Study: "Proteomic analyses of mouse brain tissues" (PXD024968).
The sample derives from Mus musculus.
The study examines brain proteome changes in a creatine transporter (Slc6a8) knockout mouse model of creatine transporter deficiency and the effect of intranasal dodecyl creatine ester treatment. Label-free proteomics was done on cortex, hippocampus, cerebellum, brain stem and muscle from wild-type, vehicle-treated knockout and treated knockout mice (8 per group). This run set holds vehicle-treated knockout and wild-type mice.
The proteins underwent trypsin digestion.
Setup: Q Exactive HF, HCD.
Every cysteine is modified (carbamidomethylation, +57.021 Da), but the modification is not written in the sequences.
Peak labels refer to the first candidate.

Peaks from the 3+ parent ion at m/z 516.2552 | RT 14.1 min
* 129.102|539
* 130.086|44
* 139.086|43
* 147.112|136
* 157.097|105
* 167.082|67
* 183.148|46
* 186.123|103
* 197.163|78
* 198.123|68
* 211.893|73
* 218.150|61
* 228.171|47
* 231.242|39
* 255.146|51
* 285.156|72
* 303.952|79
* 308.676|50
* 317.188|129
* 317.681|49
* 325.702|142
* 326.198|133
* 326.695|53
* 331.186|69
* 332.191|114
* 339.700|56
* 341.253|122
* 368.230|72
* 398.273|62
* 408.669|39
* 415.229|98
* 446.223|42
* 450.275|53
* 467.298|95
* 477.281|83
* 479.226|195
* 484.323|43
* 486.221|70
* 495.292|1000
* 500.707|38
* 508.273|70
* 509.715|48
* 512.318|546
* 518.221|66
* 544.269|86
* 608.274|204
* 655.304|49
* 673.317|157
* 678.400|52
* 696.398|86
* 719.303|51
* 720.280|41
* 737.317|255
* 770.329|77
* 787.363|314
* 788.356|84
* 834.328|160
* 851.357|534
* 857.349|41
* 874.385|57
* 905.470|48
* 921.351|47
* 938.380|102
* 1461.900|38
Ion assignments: y1 at 147.11, y2 at 218.15, y3 at 332.19, y4 at 479.23, y5 at 608.27, y6 at 737.32, y7 at 851.36, y8 at 938.38, y9 2+ at 518.22, b2 at 228.17, b3 at 341.25, b4 at 398.27, b5 at 512.32, b7 at 696.40, y1-H2O at 129.10, y1-NH3 at 130.09, y4-CH4SO at 415.23, y5-CH4SO at 544.27, y6-CH4SO at 673.32, y6-H2O at 719.30, y6-NH3 at 720.28, y7-NH3 at 834.33, y8-CH4SO at 874.39, y8-NH3 at 921.35, y9-CH4SO 2+ at 486.22, y9-NH3 2+ at 509.72, b5-NH3 at 495.29, b7-H2O at 678.40, b7-H2O 2+ at 339.70, a5 at 484.32, int. LGN at 285.16
Candidate sequences:
1. KVLGNPSNEEM(+15.99)NAK, 99%
Modified residues: oxidation on M11 | Calculated mass: 1545.7457 Da | Mass error: -1.3 ppm | Matched intensity: 67% | Cleavages seen: 12 of 13 | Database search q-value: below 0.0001 | Taxon: Mus musculus